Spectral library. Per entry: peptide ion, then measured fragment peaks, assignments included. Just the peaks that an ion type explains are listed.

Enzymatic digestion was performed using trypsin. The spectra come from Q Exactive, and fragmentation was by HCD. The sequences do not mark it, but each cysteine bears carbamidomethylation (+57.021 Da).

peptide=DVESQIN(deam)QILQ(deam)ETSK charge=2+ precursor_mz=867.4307
129.102	19	y1-H2O
147.113	11	y1
187.108	100	a2
215.102	66	b2
216.098	19	int SQ
229.118	8	int VE
234.145	15	y2
242.150	7	int QI
244.093	10	int N(deam)Q
327.130	22	int ESQ-H2O
335.192	19	y3
344.145	31	b3
345.139	11	int ESQ
357.176	15	int QIN(deam)
431.176	10	b4
464.235	20	y4
541.224	8	b5-H2O
575.267	8	y5-H2O
593.277	25	y5
672.319	7	b6
706.361	35	y6
819.445	18	y7
930.480	9	y8-NH3
947.507	11	y8
1062.531	52	y9
1175.620	35	y10
1303.672	9	y11
1390.708	22	y12
1519.755	7	y13
Conf.: 98%

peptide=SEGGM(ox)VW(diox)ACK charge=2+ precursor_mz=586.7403
84.045	7	imm E-H2O
84.081	16	imm K-NH3
102.055	13	imm E
129.102	25	y1-H2O
130.086	12	y1-NH3
133.043	8	imm C(cam)
147.113	24	y1
189.087	100	a2
205.064	5	int GM(ox)
217.082	45	b2
232.075	6	int AC
262.085	21	int GGM(ox)
274.103	7	b3
289.132	7	y2-H2O
290.116	5	y2-NH3
307.143	44	y2
331.125	5	b4
378.180	27	y3
460.149	6	b5-H2O
478.160	6	b5
578.239	11	y4-H2O
596.249	8	y4
695.317	7	y5
892.396	11	y8-CH4SO
956.396	12	y8
Conf.: 90%

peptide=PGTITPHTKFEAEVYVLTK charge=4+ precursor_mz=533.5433
147.113	39	y1
155.081	35	b2
173.092	12	int EA-CO
187.144	25	int TI-CO
201.087	15	int EA
215.139	26	int TI
230.150	25	y2-H2O
235.119	25	int PH
235.144	43	int VY-CO
238.118	18	b3-H2O
248.160	95	y2
256.129	37	b3
263.139	50	int VY
341.218	20	a4
351.202	12	b4-H2O
361.244	78	y3
362.209	15	int VYV
369.213	15	b4
373.208	10	int GTIT
376.222	10	int YVL
452.250	25	b5-H2O
460.313	59	y4
470.261	17	b5
470.573	13	b13³⁺
477.271	9	int YVLT
623.376	100	y5
696.349	12	b13-H2O²⁺
705.355	26	b13²⁺
722.444	37	y6
754.889	11	b14²⁺
755.391	14	b14²⁺ M+1
831.446	10	y14²⁺
851.485	14	y7
Conf.: 99%